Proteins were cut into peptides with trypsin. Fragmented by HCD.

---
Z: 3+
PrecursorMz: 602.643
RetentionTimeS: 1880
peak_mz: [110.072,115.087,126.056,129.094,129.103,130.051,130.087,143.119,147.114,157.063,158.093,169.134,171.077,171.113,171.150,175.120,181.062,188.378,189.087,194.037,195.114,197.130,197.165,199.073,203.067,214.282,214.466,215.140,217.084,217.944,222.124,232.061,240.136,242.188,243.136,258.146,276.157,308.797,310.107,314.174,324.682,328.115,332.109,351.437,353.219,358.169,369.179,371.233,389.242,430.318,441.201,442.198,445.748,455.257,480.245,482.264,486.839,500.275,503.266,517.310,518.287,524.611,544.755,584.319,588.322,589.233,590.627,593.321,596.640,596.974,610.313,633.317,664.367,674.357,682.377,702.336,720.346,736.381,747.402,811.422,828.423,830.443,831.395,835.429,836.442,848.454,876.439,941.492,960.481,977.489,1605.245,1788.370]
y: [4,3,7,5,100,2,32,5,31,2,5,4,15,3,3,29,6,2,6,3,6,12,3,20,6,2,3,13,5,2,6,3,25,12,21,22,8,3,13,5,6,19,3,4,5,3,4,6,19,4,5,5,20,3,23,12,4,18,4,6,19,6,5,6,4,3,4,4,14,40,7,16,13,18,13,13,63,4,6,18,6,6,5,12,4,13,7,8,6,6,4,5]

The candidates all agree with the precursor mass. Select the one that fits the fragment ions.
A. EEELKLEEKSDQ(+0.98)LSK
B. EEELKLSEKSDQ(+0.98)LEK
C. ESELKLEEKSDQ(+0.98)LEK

Choice C (ESELKLEEKSDQ(+0.98)LEK). Tally of matched b and y ions: 1 for A, 7 for B and 10 for C.

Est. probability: 99%
Peaks accounted for: y1-18 129.10; y1-17 130.09; y1 147.11; a2 189.09; b2-18 199.07; internal-SD 203.07; internal-EL-28 215.14; b2 217.08; internal-LK 242.19; internal-EL 243.14; y2-18 258.15; y2 276.16; b3-18 328.12; internal-SDQ(+0.98) 332.11; y3-18 371.23; y3 389.24; b4-18 441.20; y8-18^2+ 480.25; y4-18 500.28; y4 518.29; y9-18^2+ 544.76; parent-18^3+ 596.64; parent-17^3+ 596.97; y10^2+ 610.31; y5 633.32; y11^2+ 674.36; b6-18 682.38; y6-18 702.34; y6 720.35; b7-18 811.42; y7-18 830.44; y7 848.45; y8 977.49